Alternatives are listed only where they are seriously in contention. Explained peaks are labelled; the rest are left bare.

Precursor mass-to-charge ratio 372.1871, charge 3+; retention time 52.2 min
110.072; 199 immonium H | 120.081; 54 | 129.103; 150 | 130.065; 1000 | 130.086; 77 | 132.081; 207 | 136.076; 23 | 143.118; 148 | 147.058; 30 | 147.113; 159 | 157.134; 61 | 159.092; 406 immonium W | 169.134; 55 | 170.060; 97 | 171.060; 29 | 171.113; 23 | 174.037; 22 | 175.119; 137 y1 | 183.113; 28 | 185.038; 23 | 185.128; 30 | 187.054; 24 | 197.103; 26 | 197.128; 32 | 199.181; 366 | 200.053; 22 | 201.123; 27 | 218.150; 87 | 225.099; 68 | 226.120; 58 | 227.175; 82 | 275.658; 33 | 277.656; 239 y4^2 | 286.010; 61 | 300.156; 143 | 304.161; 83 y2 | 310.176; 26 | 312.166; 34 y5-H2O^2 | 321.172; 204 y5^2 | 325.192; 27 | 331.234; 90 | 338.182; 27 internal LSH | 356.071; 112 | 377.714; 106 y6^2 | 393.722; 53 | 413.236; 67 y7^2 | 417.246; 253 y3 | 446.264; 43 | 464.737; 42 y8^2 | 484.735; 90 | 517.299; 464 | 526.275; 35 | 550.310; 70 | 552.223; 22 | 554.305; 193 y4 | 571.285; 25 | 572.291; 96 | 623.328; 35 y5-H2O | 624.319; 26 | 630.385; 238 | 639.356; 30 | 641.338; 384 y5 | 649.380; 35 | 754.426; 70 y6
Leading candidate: WCALSHLER, 0.99
Mods: none
Elemental formula: C49H75N15O13S
Monoisotopic mass: 1113.5389 Da
Share of listed intensity explained: 34%
Bonds covered: 8 of 8

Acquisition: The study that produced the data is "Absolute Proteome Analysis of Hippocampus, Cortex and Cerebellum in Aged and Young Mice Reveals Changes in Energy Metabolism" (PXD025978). The sample was sourced from Mus musculus. Conditions of this sample: strain: C57BL/10J; extract: SDS lysate, MED FASP LysC and trypsin digest. The proteins underwent trypsin digestion. Data were collected with HCD fragmentation on Q Exactive HF.